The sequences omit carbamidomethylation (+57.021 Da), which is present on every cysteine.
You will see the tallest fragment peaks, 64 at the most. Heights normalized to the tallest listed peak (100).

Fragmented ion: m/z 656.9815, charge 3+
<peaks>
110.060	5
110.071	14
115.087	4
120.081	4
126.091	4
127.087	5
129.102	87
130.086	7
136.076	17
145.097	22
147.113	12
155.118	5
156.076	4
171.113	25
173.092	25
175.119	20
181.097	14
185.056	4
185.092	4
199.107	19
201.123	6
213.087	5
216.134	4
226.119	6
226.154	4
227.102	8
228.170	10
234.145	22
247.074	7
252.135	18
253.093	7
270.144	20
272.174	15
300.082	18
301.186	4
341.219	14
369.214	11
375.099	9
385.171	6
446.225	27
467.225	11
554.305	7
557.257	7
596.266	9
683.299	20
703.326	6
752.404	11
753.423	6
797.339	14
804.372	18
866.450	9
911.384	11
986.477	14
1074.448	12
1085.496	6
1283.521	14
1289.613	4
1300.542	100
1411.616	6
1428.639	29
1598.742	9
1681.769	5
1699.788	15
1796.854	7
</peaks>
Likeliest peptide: ATPTAVKPEYNNSEYER [confident]
Error: +0.1 ppm
Bonds covered: 12 of 16
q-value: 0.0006
Observed mass: 1967.923 Da
Residues the ladder does not order: A1-T2, A5-V6, P8-E9, Y15-E16
Fragment ions:
  136.076 immonium Y
  145.097 a2
  171.113 internal AV
  173.092 b2
  175.119 y1
  181.097 internal TP-H2O
  199.107 internal TP
  226.154 internal KP
  227.102 internal PE
  228.170 internal VK
  252.135 b3-H2O
  270.144 b3
  369.214 internal PTAV
  467.225 y3
  596.266 y4
  683.299 y5
  797.339 y6
  911.384 y7
  1074.448 y8
  1283.521 y10-NH3
  1300.542 y10
  1411.616 y11-NH3
  1428.639 y11
  1598.742 y13
  1681.769 y14-H2O
  1699.788 y14
  1796.854 y15

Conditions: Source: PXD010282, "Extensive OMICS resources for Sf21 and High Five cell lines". Organisms in this study: Spodoptera frugiperda and Trichoplusia ni. Recorded for this sample: strain: Sf21; material: cells; extract: tryptic peptides, high pH reversed-phase prefractionated; method: MaxQuant Andromeda peak list, HCD FTMS. Enzymatic digestion was performed using trypsin. The peak lists were processed by MaxQuant, which moves fragments of known charge to their 1+ m/z.